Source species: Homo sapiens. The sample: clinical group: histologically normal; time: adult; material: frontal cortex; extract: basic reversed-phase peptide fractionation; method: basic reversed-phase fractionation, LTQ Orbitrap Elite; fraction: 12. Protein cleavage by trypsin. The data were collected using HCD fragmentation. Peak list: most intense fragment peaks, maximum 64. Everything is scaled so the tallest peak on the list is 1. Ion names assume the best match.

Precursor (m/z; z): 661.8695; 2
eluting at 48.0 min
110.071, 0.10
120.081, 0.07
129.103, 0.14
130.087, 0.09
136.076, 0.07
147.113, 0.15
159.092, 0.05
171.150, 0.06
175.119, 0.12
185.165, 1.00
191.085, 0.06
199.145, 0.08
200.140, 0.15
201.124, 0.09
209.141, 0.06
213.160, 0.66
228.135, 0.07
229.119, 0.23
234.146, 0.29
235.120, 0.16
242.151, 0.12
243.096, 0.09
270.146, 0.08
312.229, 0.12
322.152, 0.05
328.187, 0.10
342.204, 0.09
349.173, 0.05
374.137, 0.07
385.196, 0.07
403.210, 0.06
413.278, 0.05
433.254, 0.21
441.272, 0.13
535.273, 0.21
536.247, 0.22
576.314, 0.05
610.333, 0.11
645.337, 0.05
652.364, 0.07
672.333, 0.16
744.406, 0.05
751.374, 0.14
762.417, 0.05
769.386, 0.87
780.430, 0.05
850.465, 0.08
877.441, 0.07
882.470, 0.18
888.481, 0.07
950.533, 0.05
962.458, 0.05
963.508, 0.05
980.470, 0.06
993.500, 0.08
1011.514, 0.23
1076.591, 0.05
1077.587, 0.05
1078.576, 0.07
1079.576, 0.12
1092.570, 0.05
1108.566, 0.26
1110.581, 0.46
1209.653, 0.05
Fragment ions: 147.11 [y1 +K] | 234.15 [y2 +S] | 349.17 [y3 +N[Deamidated]] | 535.27 [y5 +SV] | 672.33 [y6 +H] | 769.39 [y7 +P] | 385.20 [y7^2] | 882.47 [y8 +L] | 1011.51 [y9 +E] | 1110.58 [y10 +V] | 1209.65 [y11 +V] | 213.16 [b2 +IV] | 312.23 [b3 +V] | 441.27 [b4 +E] | 129.10 [y1-18] | 130.09 [y1-17] | 751.37 [y7-18] | 993.50 [y9-18] | 1092.57 [y10-18] | 185.17 [a2] | 413.28 [a4] | 171.15 [int. VV-28] | 199.15 [int. VV] | 201.12 [int. VE-28] | 229.12 [int. VE] | 235.12 [int. PH] | 322.15 [int. PHS] | 328.19 [int. VVE] | 342.20 [int. VEL] | 536.25 [int. PHSVN[Deamidated]] | 110.07 [imm(H)]
ID: IVVELPHSVN[Deamidated]SK, probability 99%
PTMs: deamidation on N10 | Calculated monoisotopic mass: 1321.7242 Da | Precursor mass error: +0.2 ppm | Explained intensity: 70% | Cleavages seen: 10 of 11 | Taxon: Homo sapiens | Observed mass: 1321.724 Da | Stretches of unproven order: S8-V9